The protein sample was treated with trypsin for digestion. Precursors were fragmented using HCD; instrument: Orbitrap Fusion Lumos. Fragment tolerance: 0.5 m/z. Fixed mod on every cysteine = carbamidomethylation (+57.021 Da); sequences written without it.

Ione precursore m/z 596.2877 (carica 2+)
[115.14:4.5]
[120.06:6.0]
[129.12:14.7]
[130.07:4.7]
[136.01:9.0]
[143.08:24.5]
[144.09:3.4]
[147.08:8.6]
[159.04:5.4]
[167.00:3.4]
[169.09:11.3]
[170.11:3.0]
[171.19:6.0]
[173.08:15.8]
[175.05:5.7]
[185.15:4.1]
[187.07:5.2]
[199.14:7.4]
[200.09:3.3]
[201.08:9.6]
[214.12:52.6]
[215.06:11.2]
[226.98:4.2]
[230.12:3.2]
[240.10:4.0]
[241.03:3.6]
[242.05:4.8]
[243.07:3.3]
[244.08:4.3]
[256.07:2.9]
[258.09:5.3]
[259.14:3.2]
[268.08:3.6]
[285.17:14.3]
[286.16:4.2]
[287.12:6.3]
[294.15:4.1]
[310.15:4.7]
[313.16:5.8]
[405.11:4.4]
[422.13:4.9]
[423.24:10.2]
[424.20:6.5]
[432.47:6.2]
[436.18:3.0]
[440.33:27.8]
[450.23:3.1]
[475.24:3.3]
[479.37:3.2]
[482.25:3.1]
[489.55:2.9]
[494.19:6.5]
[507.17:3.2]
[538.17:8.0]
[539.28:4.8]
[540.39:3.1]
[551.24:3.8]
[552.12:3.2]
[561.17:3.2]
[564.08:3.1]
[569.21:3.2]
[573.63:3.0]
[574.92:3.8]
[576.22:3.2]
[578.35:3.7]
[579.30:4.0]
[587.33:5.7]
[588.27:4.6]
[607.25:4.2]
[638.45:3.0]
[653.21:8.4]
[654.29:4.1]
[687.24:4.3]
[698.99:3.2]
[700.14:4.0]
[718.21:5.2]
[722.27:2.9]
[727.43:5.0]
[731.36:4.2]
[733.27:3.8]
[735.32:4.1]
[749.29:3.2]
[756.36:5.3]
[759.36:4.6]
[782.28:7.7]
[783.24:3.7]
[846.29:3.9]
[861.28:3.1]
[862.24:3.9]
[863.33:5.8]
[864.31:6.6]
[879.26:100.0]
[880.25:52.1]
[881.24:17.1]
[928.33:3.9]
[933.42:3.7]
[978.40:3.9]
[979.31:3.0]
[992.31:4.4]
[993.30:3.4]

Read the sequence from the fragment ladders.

Neutral precursor mass: 1190.561 Da, from m/z 596.2877 at charge 2+.

y series, reading in from the C-terminus, initial value water plus a proton (19.018):
y1 175.05: +156.03 = R
y3 423.24: +248.19 = tentatively F + T, or M(+15.99) + T, order unknown
y4 538.17: +114.93 = D
y5 653.21: +115.04 = D
y6 782.28: +129.07 = E
y7 879.26: +96.98 = P
y8 978.40: +99.14 = V
Subtract the last y ion from the whole peptide (MH+): 213.17 = tentatively G + R, or N + V, order unknown

Take a proton (1.007) as the start and read the b series from the N-terminus:
b2 143.08: +142.07 = a gap consistent with A + A
b3 214.12: +71.04 = A
b4 313.16: +99.04 = V

These singly charged ions give only part of the sequence: [142.07 Da]AVPEDD[248.19 Da]R.

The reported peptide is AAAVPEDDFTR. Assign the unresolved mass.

The gap of 142.07 is AA, calculated 142.074.
The gap of 248.19 is FT, calculated 248.116.
Calculated mass 1190.557 Da; observed 1190.561 Da.

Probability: 99%
Fragment annotation: y7 at 879.26; b3 at 214.12; y7 M+1 at 880.25; y7++ at 440.33; b2 at 143.08; a4 at 285.17; y3 at 423.24; y5 at 653.21; y4 at 538.17; y6 at 782.28; Imm-F at 120.06; b4 at 313.16; y1 at 175.05; y2-H2O at 258.09; y8 at 978.40; y6 M+1 at 783.24; y7-H2O at 861.28; y8 M+1 at 979.31